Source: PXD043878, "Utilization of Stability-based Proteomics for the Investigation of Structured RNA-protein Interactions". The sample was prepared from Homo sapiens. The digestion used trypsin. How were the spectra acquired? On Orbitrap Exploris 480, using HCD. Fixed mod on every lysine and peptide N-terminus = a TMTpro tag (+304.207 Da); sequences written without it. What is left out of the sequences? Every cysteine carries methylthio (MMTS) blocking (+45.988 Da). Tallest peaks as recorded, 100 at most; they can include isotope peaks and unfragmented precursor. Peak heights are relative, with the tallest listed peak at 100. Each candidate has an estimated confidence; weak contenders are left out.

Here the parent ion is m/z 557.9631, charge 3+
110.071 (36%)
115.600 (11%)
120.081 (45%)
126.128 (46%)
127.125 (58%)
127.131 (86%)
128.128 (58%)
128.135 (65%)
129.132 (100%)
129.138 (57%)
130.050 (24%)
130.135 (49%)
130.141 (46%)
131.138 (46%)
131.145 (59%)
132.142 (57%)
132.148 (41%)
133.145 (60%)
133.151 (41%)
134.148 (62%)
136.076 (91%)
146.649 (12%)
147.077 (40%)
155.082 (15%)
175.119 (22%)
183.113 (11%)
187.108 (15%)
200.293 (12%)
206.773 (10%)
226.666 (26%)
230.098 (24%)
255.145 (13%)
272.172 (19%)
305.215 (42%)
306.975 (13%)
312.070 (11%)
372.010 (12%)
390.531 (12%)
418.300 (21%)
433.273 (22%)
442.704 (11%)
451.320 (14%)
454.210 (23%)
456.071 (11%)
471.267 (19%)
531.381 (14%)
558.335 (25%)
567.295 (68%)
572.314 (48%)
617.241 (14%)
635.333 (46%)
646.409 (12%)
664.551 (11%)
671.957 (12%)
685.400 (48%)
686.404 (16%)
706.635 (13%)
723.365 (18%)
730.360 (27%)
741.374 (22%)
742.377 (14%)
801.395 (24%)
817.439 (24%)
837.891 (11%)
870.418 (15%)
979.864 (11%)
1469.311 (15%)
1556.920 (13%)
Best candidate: CLYASVLTAQPR (0.99)
Mods: only the fixed ones
Elemental formula: C67[13C]7H123N17[15N]2O20S2
Monoisotopic mass: 1670.8809 Da
Mass error: -8.0 ppm
Explained intensity: 67%
Protein match: Elongation factor 2 (EEF2, P13639)
Species: Homo sapiens
Precursor neutral mass: 1670.867 Da
Order not shown by the fragments: S5-V6, A9-Q10
Ion assignments:
* 126.128 = reporter
* 127.125 = reporter
* 127.131 = reporter
* 128.128 = reporter
* 128.135 = reporter
* 129.132 = reporter
* 129.138 = reporter
* 130.135 = reporter
* 130.141 = reporter
* 131.138 = reporter
* 131.145 = reporter
* 132.142 = reporter
* 132.148 = reporter
* 133.145 = reporter
* 133.151 = reporter
* 134.148 = reporter
* 136.076 = imm Y
* 175.119 = y1+
* 255.145 = y2-NH3+
* 272.172 = y2+
* 305.215 = whole tag
* 454.210 = b1+
* 471.267 = y4+
* 567.295 = b2+
* 572.314 = y5+
* 685.400 = y6+
* 686.404 = y6+ iso1
* 730.360 = b3+
* 801.395 = b4+
* 870.418 = b5-H2O+